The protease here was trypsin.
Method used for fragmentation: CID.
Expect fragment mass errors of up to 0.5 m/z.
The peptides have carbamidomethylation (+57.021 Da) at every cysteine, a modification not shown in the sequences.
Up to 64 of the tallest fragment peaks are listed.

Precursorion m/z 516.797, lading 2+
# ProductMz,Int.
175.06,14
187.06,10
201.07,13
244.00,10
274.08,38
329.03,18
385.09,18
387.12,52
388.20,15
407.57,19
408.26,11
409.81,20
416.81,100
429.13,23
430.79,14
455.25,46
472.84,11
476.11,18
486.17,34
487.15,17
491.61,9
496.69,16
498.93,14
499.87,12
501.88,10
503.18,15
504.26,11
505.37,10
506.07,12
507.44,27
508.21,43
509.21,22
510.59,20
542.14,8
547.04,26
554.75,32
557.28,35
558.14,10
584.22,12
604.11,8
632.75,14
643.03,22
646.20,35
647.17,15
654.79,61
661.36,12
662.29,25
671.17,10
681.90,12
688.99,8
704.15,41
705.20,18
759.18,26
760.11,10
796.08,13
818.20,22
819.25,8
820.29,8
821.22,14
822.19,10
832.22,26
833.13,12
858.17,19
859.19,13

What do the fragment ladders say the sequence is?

Precursor m/z = 516.797, charge = 2+, neutral mass = 1031.579 Da.

Beginning at water plus a proton (19.018), read the y ions from the C-terminus:
y1 175.06: +156.04 = R
y2 274.08: +99.02 = V
y3 387.12: +113.04 = L/I
y4 486.17: +99.05 = V
y5 557.28: +71.11 = A
y6 704.15: +146.87 = F
y7 832.22: +128.07 = K/Q
Gap from the last y ion to MH+: 200.37 = a gap that could be A + E, or L/I + S, or T + V

Series: b; read from: N-terminus; start: a proton (1.007):
b2 201.07: +200.06 = a gap that could be A + E, or L/I + S, or T + V
b3 329.03: +127.96 = K/Q
b4 476.11: +147.08 = F
b5 547.04: +70.93 = A
b6 646.20: +99.16 = V
b7 759.18: +112.98 = L/I
b8 858.17: +98.99 = V
MH+ minus water minus the last b ion: 156.41 = R

That gives <gap 200.06>(K/Q)FAVLVR; these steps do not settle the rest. L is written for L/I.

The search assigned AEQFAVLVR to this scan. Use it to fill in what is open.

AE accounts for the 200.06 gap (calc. 200.080).
Its calculated mass is 1031.576 Da, and the precursor gives 1031.579.

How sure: almost certain, 99%
Marked peaks: {"175.06": "y1", "201.07": "b2", "274.08": "y2", "329.03": "b3", "387.12": "y3", "388.20": "y3 13C", "416.81": "y7++", "476.11": "b4", "486.17": "y4", "547.04": "b5", "557.28": "y5", "558.14": "y5 13C", "646.20": "b6", "647.17": "b6 13C", "704.15": "y6", "705.20": "y6 13C", "759.18": "b7", "760.11": "b7 13C", "832.22": "y7", "833.13": "y7 13C", "858.17": "b8", "859.19": "b8 13C"}